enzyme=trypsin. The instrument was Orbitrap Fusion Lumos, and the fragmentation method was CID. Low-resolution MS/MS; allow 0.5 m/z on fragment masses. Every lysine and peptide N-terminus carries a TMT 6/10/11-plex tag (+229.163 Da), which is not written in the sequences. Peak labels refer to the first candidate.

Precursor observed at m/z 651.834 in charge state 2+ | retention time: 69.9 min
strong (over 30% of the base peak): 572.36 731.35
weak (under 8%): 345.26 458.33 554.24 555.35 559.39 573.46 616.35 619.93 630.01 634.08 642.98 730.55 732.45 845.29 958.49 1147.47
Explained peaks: {"y5": 572.36, "b1 +D": 345.26, "b3 +LT": 559.39, "b4 +G": 616.35, "b5 +D": 731.35, "parent-H2O^2": 642.98, "y5 isotope": 573.46, "b5 isotope": 732.45}
ID: DLTGDPWGGR
Match probability: 0.99
Competing matches: none
Modifications: only the fixed ones; Formula: C54[13C]4H88N15[15N]O18; Calculated monoisotopic mass: 1301.6567 Da; Matched intensity: 93%; Bond coverage: 4 of 9; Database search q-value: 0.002; Neutral mass: 1301.653 Da; Order not fixed by the main ion series: L2-T3, P6-R10